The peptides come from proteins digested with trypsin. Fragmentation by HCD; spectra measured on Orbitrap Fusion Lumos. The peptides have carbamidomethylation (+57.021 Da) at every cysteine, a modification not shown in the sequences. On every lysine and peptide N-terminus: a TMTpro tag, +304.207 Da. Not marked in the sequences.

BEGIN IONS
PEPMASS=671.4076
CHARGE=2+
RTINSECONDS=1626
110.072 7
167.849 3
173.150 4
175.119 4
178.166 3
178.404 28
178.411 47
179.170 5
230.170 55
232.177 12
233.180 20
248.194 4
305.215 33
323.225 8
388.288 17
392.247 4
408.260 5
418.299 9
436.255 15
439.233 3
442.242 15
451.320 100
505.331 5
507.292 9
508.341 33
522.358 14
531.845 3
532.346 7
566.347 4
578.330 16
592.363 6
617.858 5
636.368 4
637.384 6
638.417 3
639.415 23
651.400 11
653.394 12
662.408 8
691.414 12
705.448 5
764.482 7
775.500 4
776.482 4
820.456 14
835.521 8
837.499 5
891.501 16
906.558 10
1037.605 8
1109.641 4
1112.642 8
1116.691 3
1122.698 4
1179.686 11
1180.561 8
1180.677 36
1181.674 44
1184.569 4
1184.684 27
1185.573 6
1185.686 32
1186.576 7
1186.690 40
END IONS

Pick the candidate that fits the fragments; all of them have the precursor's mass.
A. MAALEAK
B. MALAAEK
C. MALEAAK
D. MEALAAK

MAALEAK, choice A. Matched b and y ions: 12 for A, 8 for B, 8 for C and 6 for D.

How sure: confident, 99%
Fragment annotation:
* 451.320 = y1+
* 305.215 = cleaved tag
* 578.330 = b3+
* 891.501 = b6+
* 436.255 = b1+
* 522.358 = y2+
* 820.456 = b5+
* 691.414 = b4+
* 651.400 = y3+
* 906.558 = y6+
* 507.292 = b2+
* 835.521 = y5+
* 764.482 = y4+
* 505.331 = y2-NH3+
* 408.260 = a1+